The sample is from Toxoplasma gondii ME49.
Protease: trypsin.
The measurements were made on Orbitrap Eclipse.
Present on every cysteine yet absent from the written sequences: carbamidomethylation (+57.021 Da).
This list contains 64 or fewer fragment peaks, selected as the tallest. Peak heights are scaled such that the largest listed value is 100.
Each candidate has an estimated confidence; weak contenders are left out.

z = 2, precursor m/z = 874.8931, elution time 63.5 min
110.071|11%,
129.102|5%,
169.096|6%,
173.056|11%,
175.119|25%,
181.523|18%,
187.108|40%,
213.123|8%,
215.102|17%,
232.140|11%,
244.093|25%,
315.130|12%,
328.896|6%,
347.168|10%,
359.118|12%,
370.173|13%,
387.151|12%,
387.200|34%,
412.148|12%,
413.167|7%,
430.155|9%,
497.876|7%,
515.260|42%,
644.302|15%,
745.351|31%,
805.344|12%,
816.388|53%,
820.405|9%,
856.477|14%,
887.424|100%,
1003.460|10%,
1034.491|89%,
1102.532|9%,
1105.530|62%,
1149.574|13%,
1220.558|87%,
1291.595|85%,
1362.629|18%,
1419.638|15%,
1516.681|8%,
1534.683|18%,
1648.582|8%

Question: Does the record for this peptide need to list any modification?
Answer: No, nothing to report.

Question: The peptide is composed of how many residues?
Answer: It contains 18 residues.

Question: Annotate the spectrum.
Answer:
mz,ion
175.119,y1
387.200,y3
515.260,y5
644.302,y6
745.351,y7
816.388,y8
887.424,y9
1034.491,y10
1105.530,y11
1220.558,y12
1291.595,y13
1362.629,y14
1534.683,y16
215.102,b2
387.151,b4
370.173,y3-NH3
1516.681,y16-H2O
187.108,a2
169.096,internal AP
173.056,internal DG
244.093,internal DGA
315.130,internal DGAA

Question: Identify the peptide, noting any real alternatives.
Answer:
  DVDGAADAFAATEGAPDR (99%)

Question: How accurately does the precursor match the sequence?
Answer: The theoretical m/z is 874.8897, which gives an error of +3.8 ppm.

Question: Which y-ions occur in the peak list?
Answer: y1, y3, y5, y6, y7, y8, y9, y10, y11, y12, y13, y14 and y16.

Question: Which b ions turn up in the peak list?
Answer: b2 and b4.